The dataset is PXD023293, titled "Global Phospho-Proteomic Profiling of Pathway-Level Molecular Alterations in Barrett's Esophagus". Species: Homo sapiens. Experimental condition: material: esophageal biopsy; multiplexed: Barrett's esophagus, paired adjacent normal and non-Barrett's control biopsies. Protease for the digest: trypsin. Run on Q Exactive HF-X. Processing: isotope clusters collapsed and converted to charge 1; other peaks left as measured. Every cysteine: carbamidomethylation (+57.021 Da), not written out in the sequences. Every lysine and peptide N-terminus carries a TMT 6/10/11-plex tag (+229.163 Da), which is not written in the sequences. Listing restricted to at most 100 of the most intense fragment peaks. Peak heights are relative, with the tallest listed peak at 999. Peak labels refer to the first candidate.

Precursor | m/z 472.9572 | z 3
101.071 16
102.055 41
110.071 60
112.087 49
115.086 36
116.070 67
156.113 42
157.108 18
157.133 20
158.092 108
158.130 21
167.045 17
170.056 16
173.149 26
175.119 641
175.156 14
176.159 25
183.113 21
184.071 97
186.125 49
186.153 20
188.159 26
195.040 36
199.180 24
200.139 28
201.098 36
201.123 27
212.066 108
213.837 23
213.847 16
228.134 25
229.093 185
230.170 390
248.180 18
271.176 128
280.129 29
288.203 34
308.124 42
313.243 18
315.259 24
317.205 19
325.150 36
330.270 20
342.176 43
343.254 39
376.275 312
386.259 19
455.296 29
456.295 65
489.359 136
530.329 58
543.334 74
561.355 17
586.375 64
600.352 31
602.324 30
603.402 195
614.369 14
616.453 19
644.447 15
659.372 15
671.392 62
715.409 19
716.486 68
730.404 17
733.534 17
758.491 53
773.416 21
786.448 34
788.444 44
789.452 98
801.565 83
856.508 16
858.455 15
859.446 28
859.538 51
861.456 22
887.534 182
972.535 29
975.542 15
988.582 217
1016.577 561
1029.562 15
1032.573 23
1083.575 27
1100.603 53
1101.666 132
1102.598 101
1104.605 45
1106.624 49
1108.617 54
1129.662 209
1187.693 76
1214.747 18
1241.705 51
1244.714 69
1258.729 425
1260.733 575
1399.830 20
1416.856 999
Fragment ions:
  175.119 y1 +R
  288.203 y2 +I
  530.329 y4 +EL
  659.372 y5 +E
  773.416 y6 +N
  644.447 b2 +GK
  758.491 b3 +N
  887.534 b4 +E
  1016.577 b5 +E
  1129.662 b6 +L
  157.108 y1-H2O
  158.092 y1-NH3
  271.176 y2-NH3
  616.453 a2
  859.538 a4
  988.582 a5
  1101.666 a6
  1416.856 precursor
  102.055 imm. E
  112.087 imm. R-NH3
  230.170 tag ion
Proposed sequence: GKNEELIR
Match confidence: 0.99
Alternative assignments: n/a
Molecular formula: C56[13C]8H111N15[15N]2O18 | Calculated mass: 1415.8502 Da | Matched intensity: 47% | Bonds covered: 6 of 7 | Protein: Lysophospholipase D GDPD3 (GDPD3, Q7L5L3) | Precursor neutral mass: 1415.850 Da | Stretches of unproven order: G1-K2